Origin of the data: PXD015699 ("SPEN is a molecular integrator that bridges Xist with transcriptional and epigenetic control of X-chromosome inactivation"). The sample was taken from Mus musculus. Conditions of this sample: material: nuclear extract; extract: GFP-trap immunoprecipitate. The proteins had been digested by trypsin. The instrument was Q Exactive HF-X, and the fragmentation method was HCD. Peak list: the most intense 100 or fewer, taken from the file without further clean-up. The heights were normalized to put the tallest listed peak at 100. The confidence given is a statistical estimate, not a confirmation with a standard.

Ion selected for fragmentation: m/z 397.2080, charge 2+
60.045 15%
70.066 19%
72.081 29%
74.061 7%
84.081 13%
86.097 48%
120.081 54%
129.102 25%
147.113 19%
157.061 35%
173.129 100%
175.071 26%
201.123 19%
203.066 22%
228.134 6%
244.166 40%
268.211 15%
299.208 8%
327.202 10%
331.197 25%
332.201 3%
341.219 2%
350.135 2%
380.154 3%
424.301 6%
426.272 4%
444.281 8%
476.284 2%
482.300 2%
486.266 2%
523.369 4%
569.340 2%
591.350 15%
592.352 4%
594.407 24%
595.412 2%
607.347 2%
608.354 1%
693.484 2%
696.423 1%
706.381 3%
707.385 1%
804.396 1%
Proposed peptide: SDFLSPK (prob. 0.99)
Error: -0.4 ppm | Share of listed intensity explained: 74% | Bonds covered: 6 of 6 | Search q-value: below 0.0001 | From protein: DNA/RNA-binding protein KIN17 (Kin, Q8K339) | Protein positions: 4-10 | Protein's organism: Mus musculus | Observed mass: 792.401 Da
Peak identities:
147.113  y1
244.166  y2
331.197  y3
444.281  y4
591.350  y5
706.381  y6
203.066  b2
350.135  b3
129.102  y1-H2O
426.272  y4-H2O
60.045  a1
175.071  a2
173.129  internal-LS-CO
201.123  internal-LS
70.066  immonium P
84.081  immonium K-NH3
86.097  immonium L/I
120.081  immonium F
332.201  y3 iso1
592.352  y5 iso1
707.385  y6 iso1